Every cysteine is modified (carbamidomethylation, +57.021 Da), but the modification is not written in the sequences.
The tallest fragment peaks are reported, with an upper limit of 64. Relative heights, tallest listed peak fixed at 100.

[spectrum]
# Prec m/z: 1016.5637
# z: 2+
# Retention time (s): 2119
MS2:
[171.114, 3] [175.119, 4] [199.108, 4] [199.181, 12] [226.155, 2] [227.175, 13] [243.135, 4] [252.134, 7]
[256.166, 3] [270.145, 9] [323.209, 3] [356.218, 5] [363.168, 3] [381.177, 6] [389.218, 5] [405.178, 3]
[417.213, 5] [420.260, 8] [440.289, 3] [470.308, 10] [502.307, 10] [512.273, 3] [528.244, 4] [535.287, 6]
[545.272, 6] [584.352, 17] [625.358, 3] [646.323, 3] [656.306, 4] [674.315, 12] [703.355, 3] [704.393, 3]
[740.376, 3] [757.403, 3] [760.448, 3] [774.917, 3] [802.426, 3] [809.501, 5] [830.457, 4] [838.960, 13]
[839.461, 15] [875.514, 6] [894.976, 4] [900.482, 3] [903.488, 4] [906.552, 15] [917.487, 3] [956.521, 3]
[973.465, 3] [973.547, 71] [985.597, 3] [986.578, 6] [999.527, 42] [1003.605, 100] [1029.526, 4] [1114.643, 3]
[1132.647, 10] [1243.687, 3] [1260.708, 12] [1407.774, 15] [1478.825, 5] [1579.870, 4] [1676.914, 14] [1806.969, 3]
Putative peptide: ILEPTAFQEPPPKPSRPK, 99%
Chemical formula: C94H150N24O26
From protein: Protein-tyrosine kinase 2-beta (PTK2B, Q14289)
Precursor neutral mass: 2031.113 Da
Annotated peaks:
* 171.114 = int(PT-CO)
* 199.108 = int(PT)
* 199.181 = a2
* 226.155 = y2-H2O
* 227.175 = b2
* 243.135 = int(LE)
* 252.134 = int(PTA-H2O)
* 270.145 = int(PTA)
* 323.209 = int(PPK)
* 356.218 = b3
* 405.178 = int(FQE)
* 417.213 = int(PTAF)
* 420.260 = int(PPPK)
* 502.307 = y9²⁺
* 545.272 = int(PTAFQ)
* 584.352 = y5
* 625.358 = b6
* 674.315 = int(PTAFQE)
* 704.393 = y12²⁺
* 809.501 = y7
* 838.960 = y15²⁺
* 839.461 = y15²⁺ M+1
* 900.482 = b8
* 903.488 = y16²⁺
* 906.552 = y8
* 985.597 = y9-H2O
* 986.578 = y9-NH3
* 1003.605 = y9
* 1029.526 = b9
* 1114.643 = y10-H2O
* 1132.647 = y10
* 1243.687 = y11-NH3
* 1260.708 = y11
* 1407.774 = y12
* 1478.825 = y13
* 1579.870 = y14
* 1676.914 = y15

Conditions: The sample was prepared from Homo sapiens. The digesting enzyme was trypsin. Acquired with HCD fragmentation.